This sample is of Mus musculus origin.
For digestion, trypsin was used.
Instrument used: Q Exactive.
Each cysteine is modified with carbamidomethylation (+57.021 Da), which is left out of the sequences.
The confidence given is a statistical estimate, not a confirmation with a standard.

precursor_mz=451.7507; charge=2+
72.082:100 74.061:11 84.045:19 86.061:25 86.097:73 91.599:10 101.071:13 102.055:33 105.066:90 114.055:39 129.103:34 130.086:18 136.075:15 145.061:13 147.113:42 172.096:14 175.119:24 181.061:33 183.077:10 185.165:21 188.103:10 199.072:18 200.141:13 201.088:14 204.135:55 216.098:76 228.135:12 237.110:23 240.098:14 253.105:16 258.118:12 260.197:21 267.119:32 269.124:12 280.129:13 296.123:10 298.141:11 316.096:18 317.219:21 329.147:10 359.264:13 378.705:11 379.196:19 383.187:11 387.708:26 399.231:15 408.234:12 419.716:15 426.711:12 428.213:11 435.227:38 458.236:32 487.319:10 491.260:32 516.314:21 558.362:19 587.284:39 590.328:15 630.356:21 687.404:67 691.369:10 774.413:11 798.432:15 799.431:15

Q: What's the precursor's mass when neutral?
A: The neutral mass is 901.487 Da, from (m/z − 1.00728) × 2.

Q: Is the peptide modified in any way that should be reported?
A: No, nothing to report.

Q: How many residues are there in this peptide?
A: The peptide has 8 residues.

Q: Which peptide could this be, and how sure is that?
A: SQEAQVLK (99%)

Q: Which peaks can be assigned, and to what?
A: 72.08 (Imm-V), 84.05 (Imm-E-18), 86.10 (Imm-L/I), 101.07 (Imm-Q), 102.06 (Imm-E), 129.10 (y1-18), 130.09 (y1-17), 147.11 (y1), 188.10 (a2), 199.07 (b2-17), 216.10 (b2), 260.20 (y2), 329.15 (QEA internal), 359.26 (y3), 399.23 (y7-18(2+)), 408.23 (y7(2+)), 428.21 (EAQV internal), 487.32 (y4), 558.36 (y5), 687.40 (y6), 798.43 (y7-17), 799.43 (y7-17 13C)